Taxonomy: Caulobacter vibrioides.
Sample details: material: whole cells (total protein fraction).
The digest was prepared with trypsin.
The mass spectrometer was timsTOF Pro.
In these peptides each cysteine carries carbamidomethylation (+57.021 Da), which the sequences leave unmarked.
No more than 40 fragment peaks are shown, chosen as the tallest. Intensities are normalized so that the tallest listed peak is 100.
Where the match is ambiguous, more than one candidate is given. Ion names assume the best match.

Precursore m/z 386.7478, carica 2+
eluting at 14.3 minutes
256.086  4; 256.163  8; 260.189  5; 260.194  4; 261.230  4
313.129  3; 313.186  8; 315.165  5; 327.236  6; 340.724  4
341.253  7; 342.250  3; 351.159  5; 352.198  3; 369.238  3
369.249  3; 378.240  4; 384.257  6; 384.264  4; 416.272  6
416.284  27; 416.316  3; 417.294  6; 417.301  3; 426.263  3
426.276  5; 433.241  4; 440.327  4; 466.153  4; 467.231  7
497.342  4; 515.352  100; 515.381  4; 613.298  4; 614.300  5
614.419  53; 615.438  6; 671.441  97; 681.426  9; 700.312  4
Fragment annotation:
* 260.194 = y2 +LK
* 416.284 = y4 +GV
* 515.352 = y5 +V
* 614.419 = y6 +V
* 671.441 = y7 +G
* 341.253 = y3-H2O
* 256.163 = int. GVV
* 313.186 = int. GVVG
* 369.249 = int. VGVL
Suggested sequence: TGVVGVLK
Match confidence: confident
Alternatives: none in contention
Precursor mass error: -5.7 ppm
Cleavages seen: 5 of 7
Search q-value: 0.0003
Protein's organism: Caulobacter vibrioides
Precursor neutral mass: 771.481 Da